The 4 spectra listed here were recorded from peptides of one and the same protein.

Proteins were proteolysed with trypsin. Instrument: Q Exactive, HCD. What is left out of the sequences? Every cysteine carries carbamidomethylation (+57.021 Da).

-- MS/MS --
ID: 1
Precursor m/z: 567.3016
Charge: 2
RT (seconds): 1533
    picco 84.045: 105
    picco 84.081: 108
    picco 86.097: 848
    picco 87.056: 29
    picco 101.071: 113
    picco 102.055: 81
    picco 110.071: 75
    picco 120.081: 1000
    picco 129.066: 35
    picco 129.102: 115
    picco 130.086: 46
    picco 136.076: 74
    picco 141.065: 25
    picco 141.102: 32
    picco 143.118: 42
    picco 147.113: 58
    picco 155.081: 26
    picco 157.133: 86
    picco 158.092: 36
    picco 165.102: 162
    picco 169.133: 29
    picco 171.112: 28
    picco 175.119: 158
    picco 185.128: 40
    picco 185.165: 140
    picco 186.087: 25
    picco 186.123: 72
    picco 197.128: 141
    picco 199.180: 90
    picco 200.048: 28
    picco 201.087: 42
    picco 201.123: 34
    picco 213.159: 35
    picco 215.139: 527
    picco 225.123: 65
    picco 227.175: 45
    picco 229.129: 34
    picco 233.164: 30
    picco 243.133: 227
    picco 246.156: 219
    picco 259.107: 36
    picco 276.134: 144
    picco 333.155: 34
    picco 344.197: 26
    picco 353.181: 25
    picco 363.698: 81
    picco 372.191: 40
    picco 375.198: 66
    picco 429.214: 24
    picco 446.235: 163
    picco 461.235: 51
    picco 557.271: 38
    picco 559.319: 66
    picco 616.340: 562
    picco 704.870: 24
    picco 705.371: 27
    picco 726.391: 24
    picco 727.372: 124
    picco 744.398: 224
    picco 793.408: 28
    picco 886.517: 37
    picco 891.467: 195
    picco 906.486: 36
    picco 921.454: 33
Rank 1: ELFQGLAEAR
Estimated confidence: 99%
Peak labels:
E-H2O immonium	84.045
L/I immonium	86.097
Q immonium	101.071
a1	102.055
F immonium	120.081
internal-GL-CO	143.118
internal-LA-CO	157.133
y1-NH3	158.092
internal-GL	171.112
y1	175.119
internal-LA	185.128
internal-QG	186.087
internal-AE	201.087
a2	215.139
b2-H2O	225.123
y2-NH3	229.129
b2	243.133
y2	246.156
internal-FQ	276.134
internal-FQG	333.155
y7-H2O^2	363.698
b3-H2O	372.191
y3	375.198
y4	446.235
b5-H2O	557.271
y5	559.319
y6	616.340
y7-H2O	726.391
y7-NH3	727.372
y7	744.398
y8	891.467

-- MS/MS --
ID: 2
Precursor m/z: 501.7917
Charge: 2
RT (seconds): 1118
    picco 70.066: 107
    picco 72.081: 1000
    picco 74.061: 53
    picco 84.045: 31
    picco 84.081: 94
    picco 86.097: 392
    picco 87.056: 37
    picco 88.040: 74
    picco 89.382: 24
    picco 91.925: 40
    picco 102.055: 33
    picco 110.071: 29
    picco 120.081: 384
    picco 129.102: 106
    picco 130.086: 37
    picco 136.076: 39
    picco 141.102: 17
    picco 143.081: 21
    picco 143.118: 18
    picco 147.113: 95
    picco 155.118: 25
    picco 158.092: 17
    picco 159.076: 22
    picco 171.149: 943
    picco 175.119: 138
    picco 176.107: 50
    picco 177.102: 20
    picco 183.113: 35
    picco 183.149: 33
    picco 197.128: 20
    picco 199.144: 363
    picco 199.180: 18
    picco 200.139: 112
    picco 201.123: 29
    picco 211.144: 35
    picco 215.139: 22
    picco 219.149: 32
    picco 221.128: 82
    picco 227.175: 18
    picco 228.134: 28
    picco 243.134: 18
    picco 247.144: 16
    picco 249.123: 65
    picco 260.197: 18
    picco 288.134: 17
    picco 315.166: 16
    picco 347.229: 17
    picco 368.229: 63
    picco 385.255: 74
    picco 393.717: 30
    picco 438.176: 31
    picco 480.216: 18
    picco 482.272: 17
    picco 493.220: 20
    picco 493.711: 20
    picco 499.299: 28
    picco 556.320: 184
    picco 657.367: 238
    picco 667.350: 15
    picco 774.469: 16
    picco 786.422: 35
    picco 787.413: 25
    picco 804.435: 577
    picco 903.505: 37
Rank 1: VVFTGNPIR
Estimated confidence: 99%
Peak labels:
P immonium	70.066
V immonium	72.081
T immonium	74.061
L/I immonium	86.097
N immonium	87.056
F immonium	120.081
y1-NH3	158.092
internal-TG	159.076
a2	171.149
y1	175.119
internal-PI-CO	183.149
b2	199.144
internal-PI	211.144
internal-VF-CO	219.149
internal-FT-CO	221.128
internal-VF	247.144
internal-FT	249.123
y3-NH3	368.229
y3	385.255
y7-H2O^2	393.717
y4-NH3	482.272
y4	499.299
y5	556.320
y6	657.367
y7-H2O	786.422
y7-NH3	787.413
y7	804.435
y8	903.505

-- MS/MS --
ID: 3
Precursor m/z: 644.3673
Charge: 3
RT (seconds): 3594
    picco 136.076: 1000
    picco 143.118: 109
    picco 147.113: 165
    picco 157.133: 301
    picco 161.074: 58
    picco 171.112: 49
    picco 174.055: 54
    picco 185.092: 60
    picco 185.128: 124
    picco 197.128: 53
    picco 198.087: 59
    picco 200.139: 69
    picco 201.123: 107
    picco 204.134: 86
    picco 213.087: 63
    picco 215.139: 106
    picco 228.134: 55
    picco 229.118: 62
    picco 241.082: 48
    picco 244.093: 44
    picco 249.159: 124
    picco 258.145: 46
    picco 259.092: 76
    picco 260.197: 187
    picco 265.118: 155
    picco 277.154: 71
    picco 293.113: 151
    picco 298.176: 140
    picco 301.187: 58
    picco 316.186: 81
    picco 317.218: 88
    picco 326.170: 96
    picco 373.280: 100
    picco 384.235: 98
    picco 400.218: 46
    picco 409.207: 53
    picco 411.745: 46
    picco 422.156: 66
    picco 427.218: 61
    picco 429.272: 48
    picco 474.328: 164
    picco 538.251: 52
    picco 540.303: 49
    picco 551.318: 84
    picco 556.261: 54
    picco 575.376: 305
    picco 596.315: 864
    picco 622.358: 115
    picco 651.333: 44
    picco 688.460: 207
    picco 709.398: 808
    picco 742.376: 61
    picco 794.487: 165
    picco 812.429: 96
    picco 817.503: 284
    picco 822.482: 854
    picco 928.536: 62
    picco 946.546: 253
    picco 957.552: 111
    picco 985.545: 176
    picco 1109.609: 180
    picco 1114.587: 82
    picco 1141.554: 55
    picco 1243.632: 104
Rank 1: NLRPDILYEEITTLLK
Estimated confidence: 99%
Peak labels:
Y immonium	136.076
y1	147.113
internal-PD-CO	185.092
internal-IT-H2O	197.128
a2	200.139
internal-DI-CO	201.123
internal-PD	213.087
internal-IT	215.139
b2	228.134
internal-DI	229.118
internal-EE-H2O	241.082
internal-LY-CO	249.159
internal-EE	259.092
y2	260.197
internal-YE-CO	265.118
internal-LY	277.154
internal-YE	293.113
internal-ITT-H2O	298.176
internal-ITT	316.186
internal-PDI	326.170
y3	373.280
b3	384.235
b7^2	411.745
internal-YEE	422.156
internal-ITTL	429.272
y4	474.328
y5	575.376
b5	596.315
y6	688.460
b6	709.398
a7	794.487
y7	817.503
b7	822.482
y8-H2O	928.536
y8	946.546
a8	957.552
b8	985.545
y9	1109.609
b9	1114.587
b10	1243.632

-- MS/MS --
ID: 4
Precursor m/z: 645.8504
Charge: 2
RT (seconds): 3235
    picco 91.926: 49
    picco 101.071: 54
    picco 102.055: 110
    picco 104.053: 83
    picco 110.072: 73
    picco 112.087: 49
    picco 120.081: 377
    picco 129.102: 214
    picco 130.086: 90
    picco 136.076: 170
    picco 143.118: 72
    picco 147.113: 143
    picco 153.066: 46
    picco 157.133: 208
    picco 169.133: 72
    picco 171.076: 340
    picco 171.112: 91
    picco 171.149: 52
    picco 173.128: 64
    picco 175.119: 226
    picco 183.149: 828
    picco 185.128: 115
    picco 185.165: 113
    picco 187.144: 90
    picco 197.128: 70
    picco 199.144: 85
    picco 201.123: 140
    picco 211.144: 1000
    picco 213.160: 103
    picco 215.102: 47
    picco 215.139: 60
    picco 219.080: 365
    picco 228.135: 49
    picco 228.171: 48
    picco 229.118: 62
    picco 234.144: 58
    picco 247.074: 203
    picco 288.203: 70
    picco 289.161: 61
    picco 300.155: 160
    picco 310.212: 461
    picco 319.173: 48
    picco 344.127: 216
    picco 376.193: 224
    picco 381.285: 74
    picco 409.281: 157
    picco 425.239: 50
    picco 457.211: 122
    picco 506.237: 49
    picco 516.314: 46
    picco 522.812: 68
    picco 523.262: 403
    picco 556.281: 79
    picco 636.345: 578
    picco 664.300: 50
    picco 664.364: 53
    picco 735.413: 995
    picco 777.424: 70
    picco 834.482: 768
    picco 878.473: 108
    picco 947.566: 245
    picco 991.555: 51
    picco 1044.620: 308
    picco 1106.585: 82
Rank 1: DMPLVVIFGGSR
Estimated confidence: 99%
Peak labels:
M immonium	104.053
R-NH3 immonium	112.087
F immonium	120.081
internal-VV-CO	171.149
y1	175.119
internal-PL-CO	183.149
internal-LV-CO	185.165
internal-VV	199.144
internal-PL	211.144
internal-LV	213.160
a2	219.080
b2	247.074
internal-PLV	310.212
y3	319.173
b3	344.127
y4	376.193
internal-PLVV	409.281
b4	457.211
y5-NH3	506.237
y10^2	522.812
y5	523.262
b5	556.281
y6	636.345
y7	735.413
y8	834.482
y9	947.566
y10	1044.620

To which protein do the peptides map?
UDP-N-acetylglucosamine--N-acetylmuramyl-(pentapeptide) pyrophosphoryl-undecaprenol N-acetylglucosamine transferase (murG, A3DE27, Acetivibrio thermocellus).

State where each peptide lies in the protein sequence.
ELFQGLAEAR (76-85), VVFTGNPIR (158-166), DMPLVVIFGGSR (186-197), NLRPDILYEEITTLLK (316-331).

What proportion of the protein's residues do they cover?
Sequence coverage: 47/369 residues, 13%.